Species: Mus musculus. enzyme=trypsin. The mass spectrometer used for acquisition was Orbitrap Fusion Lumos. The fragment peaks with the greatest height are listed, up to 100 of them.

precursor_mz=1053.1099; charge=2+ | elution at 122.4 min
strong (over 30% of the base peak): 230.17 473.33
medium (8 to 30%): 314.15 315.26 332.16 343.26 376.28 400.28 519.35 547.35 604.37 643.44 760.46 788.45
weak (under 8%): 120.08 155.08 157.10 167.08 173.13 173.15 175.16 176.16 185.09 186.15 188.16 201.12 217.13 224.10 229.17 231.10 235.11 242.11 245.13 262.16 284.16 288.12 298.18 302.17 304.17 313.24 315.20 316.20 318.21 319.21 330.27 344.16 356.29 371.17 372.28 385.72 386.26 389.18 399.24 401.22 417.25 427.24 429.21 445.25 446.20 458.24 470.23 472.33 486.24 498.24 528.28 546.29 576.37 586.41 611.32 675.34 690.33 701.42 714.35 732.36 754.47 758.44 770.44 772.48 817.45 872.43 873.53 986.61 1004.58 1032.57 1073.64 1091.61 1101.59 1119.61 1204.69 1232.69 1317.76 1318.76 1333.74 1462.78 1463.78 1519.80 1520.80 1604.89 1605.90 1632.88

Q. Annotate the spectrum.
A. 376.28: y1 +K[TMT6plex], 473.33: y2 +P, 586.41: y3 +L, 643.44: y4 +G, 772.48: y5 +E, 873.53: y6 +T, 986.61: y7 +L, 1073.64: y8 +S, 1317.76: y10 +PF, 343.26: b1 +[TMT6plex]-I, 400.28: b2 +G, 547.35: b3 +F, 604.37: b4 +G, 701.42: b5 +P, 788.45: b6 +S, 1032.57: b8 +PF, 1119.61: b9 +S, 1232.69: b10 +L, 1333.74: b11 +T, 1462.78: b12 +E, 1519.80: b13 +G, 1632.88: b14 +L, 754.47: y5-H2O, 770.44: b6-H2O, 1101.59: b9-H2O, 315.26: a1, 372.28: a2, 519.35: a3, 576.37: a4, 760.46: a6, 1004.58: a8, 1091.61: a9, 1204.69: a10, 1604.89: a14, 155.08: GP internal, 157.10: PS-CO internal, 167.08: PS-H2O internal, 173.13: SL-CO internal, 185.09: PS internal, 201.12: SL internal, 217.13: PF-CO internal, 224.10: GPS-H2O internal, 231.10: TE internal, 235.11: FS internal, 242.11: GPS internal, 245.13: PF internal, 284.16: SLT-H2O internal, 288.12: TEG internal, 302.17: SLT internal, 314.15: SPF-H2O internal, 332.16: SPF internal, 389.18: FGPS internal, 429.21: PSPF internal, 445.25: PFSL internal, 546.29: PFSLT internal, 675.34: PFSLTE internal, 120.08: imm F, 230.17: tag ion, 1318.76: y10 M+1, 1463.78: b12 M+1, 1520.80: b13 M+1, 1605.90: a14 M+1

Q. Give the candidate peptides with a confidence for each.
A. [TMT6plex]-IGFGPSPFSLTEGLPK[TMT6plex]
Estimated probability: 0.99

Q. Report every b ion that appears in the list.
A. b1, b2, b3, b4, b5, b6, b8, b9, b10, b11, b12, b13 and b14.

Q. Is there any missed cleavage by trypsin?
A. Missed sites: 0.

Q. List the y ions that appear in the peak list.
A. y1, y2, y3, y4, y5, y6, y7, y8 and y10.